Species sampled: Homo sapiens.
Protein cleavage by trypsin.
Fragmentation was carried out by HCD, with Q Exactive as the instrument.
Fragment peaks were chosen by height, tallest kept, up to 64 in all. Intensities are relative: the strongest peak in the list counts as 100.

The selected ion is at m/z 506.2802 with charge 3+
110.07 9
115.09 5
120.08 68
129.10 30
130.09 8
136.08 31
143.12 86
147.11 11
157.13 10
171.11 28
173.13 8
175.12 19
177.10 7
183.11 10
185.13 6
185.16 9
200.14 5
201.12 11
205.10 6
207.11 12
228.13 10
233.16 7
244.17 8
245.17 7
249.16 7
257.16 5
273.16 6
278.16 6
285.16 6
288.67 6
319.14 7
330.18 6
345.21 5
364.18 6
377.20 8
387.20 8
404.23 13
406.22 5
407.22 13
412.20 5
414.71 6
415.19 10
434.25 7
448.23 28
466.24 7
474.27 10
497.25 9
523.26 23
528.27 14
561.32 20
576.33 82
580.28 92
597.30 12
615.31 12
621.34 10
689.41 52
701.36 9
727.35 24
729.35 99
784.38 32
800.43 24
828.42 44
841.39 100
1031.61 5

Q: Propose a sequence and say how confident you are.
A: REELSNVLAAMRK (confidence 0.99)

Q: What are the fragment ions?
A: 129.10 (y1-H2O), 130.09 (y1-NH3), 147.11 (y1), 288.67 (y5++), 345.21 (y6++), 387.20 (a3), 414.71 (b7++), 415.19 (b3), 434.25 (y3), 528.27 (b4), 576.33 (y5), 597.30 (b5-H2O), 615.31 (b5), 689.41 (y6), 701.36 (a6), 729.35 (b6), 800.43 (a7), 828.42 (b7)

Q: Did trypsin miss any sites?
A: 2, namely after R1 and R12.

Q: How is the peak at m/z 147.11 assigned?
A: The annotation at m/z 147.11 is y1, which stands for the last residue (K), charge 1+.

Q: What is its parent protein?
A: Large ribosomal subunit protein eL36 (RPL36, Q9Y3U8), residues 87 to 99.